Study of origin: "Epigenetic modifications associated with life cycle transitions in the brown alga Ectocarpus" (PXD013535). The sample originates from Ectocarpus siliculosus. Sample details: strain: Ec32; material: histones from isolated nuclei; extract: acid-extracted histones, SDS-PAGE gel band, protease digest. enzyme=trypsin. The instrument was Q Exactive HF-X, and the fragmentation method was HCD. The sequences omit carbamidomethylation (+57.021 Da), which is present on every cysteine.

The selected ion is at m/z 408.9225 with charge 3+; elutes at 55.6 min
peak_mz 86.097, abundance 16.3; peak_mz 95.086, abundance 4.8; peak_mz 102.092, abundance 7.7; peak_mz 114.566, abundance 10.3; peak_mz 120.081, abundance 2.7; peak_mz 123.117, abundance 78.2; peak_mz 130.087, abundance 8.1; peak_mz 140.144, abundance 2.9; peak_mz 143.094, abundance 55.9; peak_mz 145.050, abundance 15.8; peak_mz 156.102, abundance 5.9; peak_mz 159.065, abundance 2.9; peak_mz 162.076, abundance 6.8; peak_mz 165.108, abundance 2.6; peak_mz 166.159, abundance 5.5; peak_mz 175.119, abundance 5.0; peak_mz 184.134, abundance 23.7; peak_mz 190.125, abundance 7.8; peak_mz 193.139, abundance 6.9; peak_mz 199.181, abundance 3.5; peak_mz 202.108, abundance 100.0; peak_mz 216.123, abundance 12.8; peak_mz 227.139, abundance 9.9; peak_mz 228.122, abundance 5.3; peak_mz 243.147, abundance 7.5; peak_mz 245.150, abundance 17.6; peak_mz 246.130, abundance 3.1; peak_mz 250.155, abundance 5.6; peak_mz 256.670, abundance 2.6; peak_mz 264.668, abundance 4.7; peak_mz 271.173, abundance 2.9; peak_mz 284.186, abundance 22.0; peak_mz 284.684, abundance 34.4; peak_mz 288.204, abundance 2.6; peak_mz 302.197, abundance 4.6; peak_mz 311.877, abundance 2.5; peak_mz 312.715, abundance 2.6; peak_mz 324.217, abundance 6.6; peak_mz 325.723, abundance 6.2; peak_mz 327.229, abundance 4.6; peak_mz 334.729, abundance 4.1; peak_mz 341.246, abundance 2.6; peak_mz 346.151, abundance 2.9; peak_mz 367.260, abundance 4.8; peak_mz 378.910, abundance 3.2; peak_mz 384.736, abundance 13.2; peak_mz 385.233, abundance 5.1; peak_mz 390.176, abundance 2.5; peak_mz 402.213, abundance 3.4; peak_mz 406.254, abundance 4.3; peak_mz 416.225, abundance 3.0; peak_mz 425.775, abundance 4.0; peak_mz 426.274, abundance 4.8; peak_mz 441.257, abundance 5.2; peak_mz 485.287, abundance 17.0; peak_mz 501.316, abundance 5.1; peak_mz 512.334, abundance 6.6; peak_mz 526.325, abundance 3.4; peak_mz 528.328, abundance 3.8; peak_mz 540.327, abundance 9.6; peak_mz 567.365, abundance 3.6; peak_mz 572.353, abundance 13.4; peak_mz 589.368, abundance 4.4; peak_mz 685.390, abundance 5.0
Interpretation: GRLNVLANVLR
Match probability: 0.90
Theoretical neutral mass: 1223.7462 Da; Precursor error: -0.5 ppm; Matched intensity: 10%; Cleavages seen: 6 of 10; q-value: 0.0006; Protein: 2-oxoglutarate dehydrogenase, mitochondrial (OGDC, D7FKZ0); Location: 263-273; Protein's organism: Ectocarpus siliculosus; Measured neutral mass: 1223.746 Da; Residues whose order the peaks leave open: G1-N4, N8-V9
Peak assignments:
peak_mz 86.097, abundance 16.3, label immonium L/I; peak_mz 95.086, abundance 4.8, label ?; peak_mz 102.092, abundance 7.7, label ?; peak_mz 114.566, abundance 10.3, label ?; peak_mz 120.081, abundance 2.7, label ?; peak_mz 123.117, abundance 78.2, label ?; peak_mz 130.087, abundance 8.1, label ?; peak_mz 140.144, abundance 2.9, label ?; peak_mz 143.094, abundance 55.9, label ?; peak_mz 145.050, abundance 15.8, label ?; peak_mz 156.102, abundance 5.9, label ?; peak_mz 159.065, abundance 2.9, label ?; peak_mz 162.076, abundance 6.8, label ?; peak_mz 165.108, abundance 2.6, label ?; peak_mz 166.159, abundance 5.5, label ?; peak_mz 175.119, abundance 5.0, label y1; peak_mz 184.134, abundance 23.7, label ?; peak_mz 190.125, abundance 7.8, label ?; peak_mz 193.139, abundance 6.9, label ?; peak_mz 199.181, abundance 3.5, label ?; peak_mz 202.108, abundance 100.0, label ?; peak_mz 216.123, abundance 12.8, label ?; peak_mz 227.139, abundance 9.9, label ?; peak_mz 228.122, abundance 5.3, label ?; peak_mz 243.147, abundance 7.5, label ?; peak_mz 245.150, abundance 17.6, label ?; peak_mz 246.130, abundance 3.1, label ?; peak_mz 250.155, abundance 5.6, label ?; peak_mz 256.670, abundance 2.6, label ?; peak_mz 264.668, abundance 4.7, label ?; peak_mz 271.173, abundance 2.9, label ?; peak_mz 284.186, abundance 22.0, label ?; peak_mz 284.684, abundance 34.4, label ?; peak_mz 288.204, abundance 2.6, label y2; peak_mz 302.197, abundance 4.6, label ?; peak_mz 311.877, abundance 2.5, label ?; peak_mz 312.715, abundance 2.6, label ?; peak_mz 324.217, abundance 6.6, label ?; peak_mz 325.723, abundance 6.2, label ?; peak_mz 327.229, abundance 4.6, label ?; peak_mz 334.729, abundance 4.1, label ?; peak_mz 341.246, abundance 2.6, label ?; peak_mz 346.151, abundance 2.9, label ?; peak_mz 367.260, abundance 4.8, label ?; peak_mz 378.910, abundance 3.2, label ?; peak_mz 384.736, abundance 13.2, label ?; peak_mz 385.233, abundance 5.1, label ?; peak_mz 390.176, abundance 2.5, label ?; peak_mz 402.213, abundance 3.4, label ?; peak_mz 406.254, abundance 4.3, label ?; peak_mz 416.225, abundance 3.0, label ?; peak_mz 425.775, abundance 4.0, label ?; peak_mz 426.274, abundance 4.8, label ?; peak_mz 441.257, abundance 5.2, label b4; peak_mz 485.287, abundance 17.0, label ?; peak_mz 501.316, abundance 5.1, label y4; peak_mz 512.334, abundance 6.6, label a5; peak_mz 526.325, abundance 3.4, label ?; peak_mz 528.328, abundance 3.8, label ?; peak_mz 540.327, abundance 9.6, label b5; peak_mz 567.365, abundance 3.6, label ?; peak_mz 572.353, abundance 13.4, label y5; peak_mz 589.368, abundance 4.4, label ?; peak_mz 685.390, abundance 5.0, label ?